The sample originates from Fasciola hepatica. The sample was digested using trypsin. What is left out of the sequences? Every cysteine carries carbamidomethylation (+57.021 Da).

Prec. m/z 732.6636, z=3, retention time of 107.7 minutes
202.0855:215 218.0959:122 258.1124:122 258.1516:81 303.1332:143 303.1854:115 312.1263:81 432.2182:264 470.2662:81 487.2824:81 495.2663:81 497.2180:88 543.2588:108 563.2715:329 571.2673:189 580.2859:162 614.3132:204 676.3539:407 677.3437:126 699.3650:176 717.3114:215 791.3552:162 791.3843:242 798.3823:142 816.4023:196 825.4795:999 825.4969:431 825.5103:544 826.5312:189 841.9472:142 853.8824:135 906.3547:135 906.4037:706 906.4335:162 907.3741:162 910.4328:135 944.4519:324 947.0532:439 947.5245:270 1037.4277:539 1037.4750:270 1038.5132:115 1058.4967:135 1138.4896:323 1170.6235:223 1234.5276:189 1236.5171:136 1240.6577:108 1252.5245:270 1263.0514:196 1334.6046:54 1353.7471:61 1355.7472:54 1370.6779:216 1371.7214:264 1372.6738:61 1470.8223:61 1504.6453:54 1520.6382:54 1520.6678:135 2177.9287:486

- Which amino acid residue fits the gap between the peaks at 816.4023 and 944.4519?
  Measured gap 128.0496 versus residue mass 128.0586: a match to glutamine (Q).

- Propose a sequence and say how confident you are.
  NMKIDDVQNTMDDIMEQR - 0.99

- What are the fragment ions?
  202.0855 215 unassigned
218.0959 122 a2
258.1124 122 unassigned
258.1516 81 unassigned
303.1332 143 unassigned
303.1854 115 unassigned
312.1263 81 unassigned
432.2182 264 y3
470.2662 81 unassigned
487.2824 81 unassigned
495.2663 81 unassigned
497.2180 88 unassigned
543.2588 108 unassigned
563.2715 329 y4
571.2673 189 b10-H2O^2
580.2859 162 unassigned
614.3132 204 unassigned
676.3539 407 y5
677.3437 126 unassigned
699.3650 176 unassigned
717.3114 215 b6
791.3552 162 unassigned
791.3843 242 y6
798.3823 142 b7-H2O
816.4023 196 b7
825.4795 999 unassigned
825.4969 431 unassigned
825.5103 544 unassigned
826.5312 189 unassigned
841.9472 142 unassigned
853.8824 135 unassigned
906.3547 135 unassigned
906.4037 706 y7
906.4335 162 unassigned
907.3741 162 unassigned
910.4328 135 unassigned
944.4519 324 b8
947.0532 439 unassigned
947.5245 270 unassigned
1037.4277 539 y8
1037.4750 270 unassigned
1038.5132 115 unassigned
1058.4967 135 b9
1138.4896 323 y9
1170.6235 223 unassigned
1234.5276 189 y10-H2O
1236.5171 136 unassigned
1240.6577 108 unassigned
1252.5245 270 y10
1263.0514 196 unassigned
1334.6046 54 unassigned
1353.7471 61 unassigned
1355.7472 54 unassigned
1370.6779 216 unassigned
1371.7214 264 unassigned
1372.6738 61 unassigned
1470.8223 61 unassigned
1504.6453 54 unassigned
1520.6382 54 b13
1520.6678 135 unassigned
2177.9287 486 unassigned

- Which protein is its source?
  Charged multivesicular body protein 4Ba (D915_006367, A0A4E0RNX6), residues 118 to 135.

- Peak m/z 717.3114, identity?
  m/z 717.3114 corresponds to b6, i.e. the first 6 residues (NMKIDD), charge 1+.